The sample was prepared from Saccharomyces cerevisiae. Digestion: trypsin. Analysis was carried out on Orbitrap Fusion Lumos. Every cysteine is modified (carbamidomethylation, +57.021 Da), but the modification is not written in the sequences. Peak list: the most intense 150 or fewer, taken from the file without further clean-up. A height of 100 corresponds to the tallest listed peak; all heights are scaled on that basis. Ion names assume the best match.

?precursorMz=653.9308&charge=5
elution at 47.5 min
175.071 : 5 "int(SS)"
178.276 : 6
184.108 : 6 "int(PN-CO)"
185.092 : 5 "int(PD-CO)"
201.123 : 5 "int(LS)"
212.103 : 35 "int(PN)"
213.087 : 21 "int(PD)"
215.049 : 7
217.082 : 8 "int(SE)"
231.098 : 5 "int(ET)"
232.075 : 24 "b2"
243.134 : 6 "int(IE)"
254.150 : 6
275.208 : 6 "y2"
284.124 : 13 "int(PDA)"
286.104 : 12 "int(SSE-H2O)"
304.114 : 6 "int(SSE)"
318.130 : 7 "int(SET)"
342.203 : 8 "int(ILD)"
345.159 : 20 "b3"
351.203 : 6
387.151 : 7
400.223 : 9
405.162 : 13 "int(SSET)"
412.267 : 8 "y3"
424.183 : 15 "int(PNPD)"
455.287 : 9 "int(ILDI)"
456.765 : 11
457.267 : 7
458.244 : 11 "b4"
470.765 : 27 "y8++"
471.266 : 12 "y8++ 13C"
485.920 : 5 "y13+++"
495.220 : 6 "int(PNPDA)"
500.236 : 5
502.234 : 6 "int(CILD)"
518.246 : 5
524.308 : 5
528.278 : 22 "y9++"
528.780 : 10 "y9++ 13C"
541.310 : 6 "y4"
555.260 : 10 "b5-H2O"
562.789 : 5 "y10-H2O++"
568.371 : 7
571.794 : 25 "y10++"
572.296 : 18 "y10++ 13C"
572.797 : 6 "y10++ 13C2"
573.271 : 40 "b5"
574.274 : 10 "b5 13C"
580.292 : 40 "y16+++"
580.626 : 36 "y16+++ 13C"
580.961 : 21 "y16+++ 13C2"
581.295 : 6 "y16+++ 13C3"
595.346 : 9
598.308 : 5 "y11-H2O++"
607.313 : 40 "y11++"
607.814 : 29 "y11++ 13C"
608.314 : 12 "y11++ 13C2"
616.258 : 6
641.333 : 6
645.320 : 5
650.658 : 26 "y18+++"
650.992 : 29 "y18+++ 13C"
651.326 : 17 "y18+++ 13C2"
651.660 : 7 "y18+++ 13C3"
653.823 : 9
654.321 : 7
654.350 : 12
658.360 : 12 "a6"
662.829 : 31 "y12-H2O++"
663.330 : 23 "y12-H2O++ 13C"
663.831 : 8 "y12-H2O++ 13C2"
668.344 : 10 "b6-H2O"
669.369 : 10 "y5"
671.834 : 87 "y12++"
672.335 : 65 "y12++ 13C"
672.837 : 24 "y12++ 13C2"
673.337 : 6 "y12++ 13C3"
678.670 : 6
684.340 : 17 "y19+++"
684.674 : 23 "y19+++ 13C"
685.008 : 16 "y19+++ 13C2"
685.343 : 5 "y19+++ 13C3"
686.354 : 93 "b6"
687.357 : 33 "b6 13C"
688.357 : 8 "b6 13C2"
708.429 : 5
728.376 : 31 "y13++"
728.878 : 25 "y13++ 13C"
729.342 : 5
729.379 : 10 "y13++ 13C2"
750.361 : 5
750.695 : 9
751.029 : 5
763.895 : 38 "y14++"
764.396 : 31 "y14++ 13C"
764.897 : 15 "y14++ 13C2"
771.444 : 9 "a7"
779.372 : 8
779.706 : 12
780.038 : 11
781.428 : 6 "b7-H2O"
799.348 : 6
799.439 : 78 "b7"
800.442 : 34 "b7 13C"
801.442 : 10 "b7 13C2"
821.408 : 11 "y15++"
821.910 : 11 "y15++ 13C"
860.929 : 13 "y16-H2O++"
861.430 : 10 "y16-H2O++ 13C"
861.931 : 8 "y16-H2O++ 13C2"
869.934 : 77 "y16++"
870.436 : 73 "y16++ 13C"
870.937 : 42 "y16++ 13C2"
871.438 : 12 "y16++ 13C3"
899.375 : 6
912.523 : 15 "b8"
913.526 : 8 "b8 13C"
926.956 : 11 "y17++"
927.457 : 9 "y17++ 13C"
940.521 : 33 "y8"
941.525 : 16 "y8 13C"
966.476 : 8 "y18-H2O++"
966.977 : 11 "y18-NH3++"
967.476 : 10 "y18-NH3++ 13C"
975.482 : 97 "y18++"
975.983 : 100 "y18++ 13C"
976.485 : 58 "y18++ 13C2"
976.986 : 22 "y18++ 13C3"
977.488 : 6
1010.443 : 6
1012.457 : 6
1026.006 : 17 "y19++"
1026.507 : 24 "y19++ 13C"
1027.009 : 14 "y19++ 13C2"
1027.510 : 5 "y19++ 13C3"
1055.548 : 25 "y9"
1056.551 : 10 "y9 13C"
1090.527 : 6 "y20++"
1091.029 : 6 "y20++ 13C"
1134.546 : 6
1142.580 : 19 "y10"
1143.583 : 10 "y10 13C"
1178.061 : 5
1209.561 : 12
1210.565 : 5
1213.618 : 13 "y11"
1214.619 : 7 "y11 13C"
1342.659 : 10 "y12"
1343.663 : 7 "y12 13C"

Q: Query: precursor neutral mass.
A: Subtract 1.00728 from the m/z and multiply the result by 5: 3264.618 Da.

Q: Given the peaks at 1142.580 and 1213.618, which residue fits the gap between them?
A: The residue mass of alanine (A) is 71.037, which matches the gap of 71.038.

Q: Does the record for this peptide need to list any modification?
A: Yes. What should be reported: deamidation on N22.

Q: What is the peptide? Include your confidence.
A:
#1 ACILDILLSSETPNPDAIEASN(deam)GTIQEHKK - secure

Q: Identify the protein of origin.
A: DNA replication regulator SLD3 (SLD3, P53135), residues 350 to 379.

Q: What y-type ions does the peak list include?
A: y2, y3, y4, y5, y8, y9, y10, y11, y12, y13, y14, y15, y16, y17, y18, y19 and y20.